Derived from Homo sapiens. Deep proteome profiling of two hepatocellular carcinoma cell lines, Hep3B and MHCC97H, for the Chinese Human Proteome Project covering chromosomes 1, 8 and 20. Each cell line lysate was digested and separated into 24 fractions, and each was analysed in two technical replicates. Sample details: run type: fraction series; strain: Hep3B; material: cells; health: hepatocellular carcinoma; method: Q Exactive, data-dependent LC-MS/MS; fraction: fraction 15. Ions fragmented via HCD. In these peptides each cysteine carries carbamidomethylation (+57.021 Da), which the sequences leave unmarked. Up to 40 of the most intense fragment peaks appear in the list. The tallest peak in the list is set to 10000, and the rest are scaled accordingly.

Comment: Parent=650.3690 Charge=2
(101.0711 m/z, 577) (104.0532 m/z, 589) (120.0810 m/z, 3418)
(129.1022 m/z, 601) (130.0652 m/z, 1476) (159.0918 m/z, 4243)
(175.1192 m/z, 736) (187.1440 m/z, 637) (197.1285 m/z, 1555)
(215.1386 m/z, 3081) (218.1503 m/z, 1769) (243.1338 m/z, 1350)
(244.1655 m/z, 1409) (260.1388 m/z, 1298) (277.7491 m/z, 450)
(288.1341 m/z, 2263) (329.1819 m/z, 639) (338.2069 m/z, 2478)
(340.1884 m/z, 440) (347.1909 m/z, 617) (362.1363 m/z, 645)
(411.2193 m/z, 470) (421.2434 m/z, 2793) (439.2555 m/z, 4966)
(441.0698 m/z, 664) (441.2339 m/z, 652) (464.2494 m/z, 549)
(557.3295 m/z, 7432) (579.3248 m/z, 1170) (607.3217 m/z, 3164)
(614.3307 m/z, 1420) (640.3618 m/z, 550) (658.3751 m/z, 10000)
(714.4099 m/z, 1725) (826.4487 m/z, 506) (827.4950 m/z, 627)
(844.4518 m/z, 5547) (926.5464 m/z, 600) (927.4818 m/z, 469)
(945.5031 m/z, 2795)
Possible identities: {"QLLTWTPLEAK": "99%"}
Mods: none; Elemental formula: C61H98N14O17; Monoisotopic mass: 1298.7234 Da; Share of listed intensity explained: 72%; Bond coverage: 6 of 10; Protein match: PAX3- and PAX7-binding protein 1 (PAXBP1, Q9Y5B6); Protein's organism: Homo sapiens; Residues whose order the peaks leave open: Q1-L3, P7-L8, A10-K11
Peak labels: 101.0711 a1, 129.1022 y1-H2O, 159.0918 immonium W, 187.1440 internal LT-CO, 197.1285 internal LT-H2O, 215.1386 internal LT, 218.1503 y2, 243.1338 internal LE, 260.1388 internal TW-CO, 288.1341 internal TW, 329.1819 y3-H2O, 338.2069 b3-NH3, 340.1884 internal PLE, 347.1909 y3, 439.2555 b4-NH3, 441.2339 internal TPLE, 464.2494 y8-H2O++, 557.3295 y5, 640.3618 y6-H2O, 658.3751 y6, 826.4487 y7-H2O, 844.4518 y7, 927.4818 y8-H2O, 945.5031 y8